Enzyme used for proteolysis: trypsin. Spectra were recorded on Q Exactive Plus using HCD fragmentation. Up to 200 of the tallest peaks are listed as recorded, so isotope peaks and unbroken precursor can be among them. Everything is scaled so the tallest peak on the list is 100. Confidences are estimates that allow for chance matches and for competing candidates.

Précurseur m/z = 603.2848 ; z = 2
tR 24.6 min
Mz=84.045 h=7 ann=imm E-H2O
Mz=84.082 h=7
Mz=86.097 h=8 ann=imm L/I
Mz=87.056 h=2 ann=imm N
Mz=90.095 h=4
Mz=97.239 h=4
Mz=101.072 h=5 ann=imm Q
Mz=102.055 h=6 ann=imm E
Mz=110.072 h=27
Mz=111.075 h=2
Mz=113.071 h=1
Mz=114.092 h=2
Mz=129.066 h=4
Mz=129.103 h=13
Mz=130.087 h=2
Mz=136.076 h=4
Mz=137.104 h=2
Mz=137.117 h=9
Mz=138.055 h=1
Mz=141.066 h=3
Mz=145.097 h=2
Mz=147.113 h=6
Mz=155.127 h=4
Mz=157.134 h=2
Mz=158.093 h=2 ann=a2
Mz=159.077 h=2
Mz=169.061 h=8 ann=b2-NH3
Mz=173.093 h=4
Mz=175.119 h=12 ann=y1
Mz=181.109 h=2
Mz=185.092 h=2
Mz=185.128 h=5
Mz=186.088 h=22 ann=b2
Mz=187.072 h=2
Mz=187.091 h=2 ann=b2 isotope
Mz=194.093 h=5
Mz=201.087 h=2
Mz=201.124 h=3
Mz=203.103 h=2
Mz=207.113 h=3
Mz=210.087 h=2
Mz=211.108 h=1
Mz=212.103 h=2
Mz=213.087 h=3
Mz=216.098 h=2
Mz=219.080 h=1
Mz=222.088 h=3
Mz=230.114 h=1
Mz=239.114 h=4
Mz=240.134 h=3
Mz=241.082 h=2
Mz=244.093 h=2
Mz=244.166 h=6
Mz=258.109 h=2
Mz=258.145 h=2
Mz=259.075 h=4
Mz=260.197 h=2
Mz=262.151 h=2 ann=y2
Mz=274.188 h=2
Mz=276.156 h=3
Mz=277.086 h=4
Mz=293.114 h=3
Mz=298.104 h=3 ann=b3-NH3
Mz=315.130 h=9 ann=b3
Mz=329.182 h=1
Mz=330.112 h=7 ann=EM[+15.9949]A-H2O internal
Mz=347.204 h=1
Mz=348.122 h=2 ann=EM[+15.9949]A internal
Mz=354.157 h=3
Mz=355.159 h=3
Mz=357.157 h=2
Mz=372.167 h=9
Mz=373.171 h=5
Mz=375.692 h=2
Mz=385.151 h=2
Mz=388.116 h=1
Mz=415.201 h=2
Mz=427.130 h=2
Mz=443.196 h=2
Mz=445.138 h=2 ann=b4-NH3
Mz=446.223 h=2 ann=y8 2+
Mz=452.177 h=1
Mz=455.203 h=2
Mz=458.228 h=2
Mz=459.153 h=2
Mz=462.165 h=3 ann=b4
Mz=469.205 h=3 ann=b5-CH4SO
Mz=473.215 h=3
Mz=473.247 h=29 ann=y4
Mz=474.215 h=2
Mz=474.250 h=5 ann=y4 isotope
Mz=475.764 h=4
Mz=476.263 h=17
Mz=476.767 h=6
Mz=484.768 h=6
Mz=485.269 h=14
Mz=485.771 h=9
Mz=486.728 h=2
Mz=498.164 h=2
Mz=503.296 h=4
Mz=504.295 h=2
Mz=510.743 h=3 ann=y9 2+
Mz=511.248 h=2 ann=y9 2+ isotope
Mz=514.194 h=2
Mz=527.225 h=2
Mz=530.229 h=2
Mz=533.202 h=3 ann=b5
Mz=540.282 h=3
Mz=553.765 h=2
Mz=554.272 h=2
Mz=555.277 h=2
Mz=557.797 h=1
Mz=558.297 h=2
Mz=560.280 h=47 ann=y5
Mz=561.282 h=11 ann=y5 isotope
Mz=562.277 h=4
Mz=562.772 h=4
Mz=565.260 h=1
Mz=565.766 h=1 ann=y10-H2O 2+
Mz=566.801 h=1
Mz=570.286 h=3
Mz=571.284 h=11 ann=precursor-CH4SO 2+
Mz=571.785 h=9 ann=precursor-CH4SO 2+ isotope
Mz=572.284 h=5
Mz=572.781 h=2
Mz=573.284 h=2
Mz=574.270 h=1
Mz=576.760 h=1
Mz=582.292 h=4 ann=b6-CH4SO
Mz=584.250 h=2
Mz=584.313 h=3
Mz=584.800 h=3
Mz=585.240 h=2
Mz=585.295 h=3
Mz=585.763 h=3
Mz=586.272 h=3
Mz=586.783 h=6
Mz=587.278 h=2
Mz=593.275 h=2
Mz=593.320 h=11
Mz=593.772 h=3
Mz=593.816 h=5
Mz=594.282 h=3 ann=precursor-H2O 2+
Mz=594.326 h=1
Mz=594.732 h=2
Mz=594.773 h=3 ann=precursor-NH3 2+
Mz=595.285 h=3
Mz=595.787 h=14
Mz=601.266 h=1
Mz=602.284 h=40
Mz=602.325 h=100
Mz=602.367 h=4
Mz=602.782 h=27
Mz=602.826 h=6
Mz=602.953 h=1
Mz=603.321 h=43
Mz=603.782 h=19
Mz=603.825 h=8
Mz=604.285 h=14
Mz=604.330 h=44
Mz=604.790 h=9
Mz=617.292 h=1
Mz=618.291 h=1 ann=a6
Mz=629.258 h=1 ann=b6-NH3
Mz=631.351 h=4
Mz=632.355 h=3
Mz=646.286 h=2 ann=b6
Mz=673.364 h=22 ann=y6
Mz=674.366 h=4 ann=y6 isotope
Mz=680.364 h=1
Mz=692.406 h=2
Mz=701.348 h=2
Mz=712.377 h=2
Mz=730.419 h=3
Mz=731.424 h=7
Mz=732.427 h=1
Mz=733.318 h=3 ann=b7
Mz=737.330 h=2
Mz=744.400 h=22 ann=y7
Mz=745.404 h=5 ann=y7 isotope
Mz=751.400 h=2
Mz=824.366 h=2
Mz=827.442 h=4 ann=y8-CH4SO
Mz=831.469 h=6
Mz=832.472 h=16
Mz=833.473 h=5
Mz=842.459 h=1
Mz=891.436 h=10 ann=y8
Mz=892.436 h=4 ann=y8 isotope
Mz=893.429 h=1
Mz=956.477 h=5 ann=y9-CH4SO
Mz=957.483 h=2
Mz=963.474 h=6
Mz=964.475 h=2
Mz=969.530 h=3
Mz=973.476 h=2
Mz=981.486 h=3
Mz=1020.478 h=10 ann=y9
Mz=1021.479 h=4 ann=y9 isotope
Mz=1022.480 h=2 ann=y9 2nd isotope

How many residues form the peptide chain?
Its length is 11 residues.

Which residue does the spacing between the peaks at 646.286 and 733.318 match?
The gap is 87.032, which matches serine (S), residue mass 87.032.

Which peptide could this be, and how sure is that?
- GQEM[+15.9949]ALSPNSR (prob. 99%)
Likely co-fragmented peptide: AYHTVQGVTAR (2+, m/z 601.82): y3 347.204, b3 372.167, b4 473.215, y5 503.296, b5 572.284, y6 631.351, y7 730.419, y8 831.469, b9 957.483